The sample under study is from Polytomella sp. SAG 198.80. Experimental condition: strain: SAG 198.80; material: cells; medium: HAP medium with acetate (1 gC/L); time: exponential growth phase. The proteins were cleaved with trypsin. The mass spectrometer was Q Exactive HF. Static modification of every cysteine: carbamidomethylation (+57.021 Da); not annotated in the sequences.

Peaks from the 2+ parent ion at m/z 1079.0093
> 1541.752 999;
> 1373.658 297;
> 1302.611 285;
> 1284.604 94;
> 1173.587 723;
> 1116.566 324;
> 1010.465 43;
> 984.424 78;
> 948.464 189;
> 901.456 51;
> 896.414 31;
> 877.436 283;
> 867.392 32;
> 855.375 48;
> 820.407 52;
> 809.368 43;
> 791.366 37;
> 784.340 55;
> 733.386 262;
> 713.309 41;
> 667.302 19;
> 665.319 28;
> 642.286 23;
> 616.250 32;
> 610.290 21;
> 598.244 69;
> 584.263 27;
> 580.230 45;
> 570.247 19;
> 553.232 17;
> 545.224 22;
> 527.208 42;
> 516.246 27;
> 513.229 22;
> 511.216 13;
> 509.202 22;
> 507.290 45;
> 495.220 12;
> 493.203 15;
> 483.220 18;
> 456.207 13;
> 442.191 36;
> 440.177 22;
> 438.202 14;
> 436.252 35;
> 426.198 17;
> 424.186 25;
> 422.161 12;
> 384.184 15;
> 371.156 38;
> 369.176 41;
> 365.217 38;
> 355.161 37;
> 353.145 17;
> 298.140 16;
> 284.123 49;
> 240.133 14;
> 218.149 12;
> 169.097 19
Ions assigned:
y2	218.149
y3	365.217
y4	436.252
y5	507.290
y7	733.386
y8	820.407
y9	877.436
y10	948.464
y12	1116.566
y13	1173.587
y14	1302.611
y15	1373.658
y17	1541.752
b2	169.097
b3	240.133
b4	355.161
b5	442.191
b7	616.250
b8	713.309
b9	784.340
b10	855.375
b11	984.424
y14-H2O	1284.604
b5-H2O	424.186
b6-H2O	511.216
b7-H2O	598.244
internal-PAD	284.123
internal-PEA	298.140
internal-PAAE	369.176
internal-PADS	371.156
internal-PAAGS	384.184
internal-PAAEG	426.198
internal-PEAAF	516.246
Candidate: APADSSSPAAEGPAAGSPEAAFAK
Match probability: 0.99
Next best: -
Elemental formula: C92H141N25O35 | Calculated mass: 2156.0022 Da | Precursor mass error: +0.9 ppm | Share of listed intensity explained: 87% | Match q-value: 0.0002 | Observed mass: 2156.004 Da | Residues the ladder does not order: A1-P2, P13-A14, P18-E19, A23-K24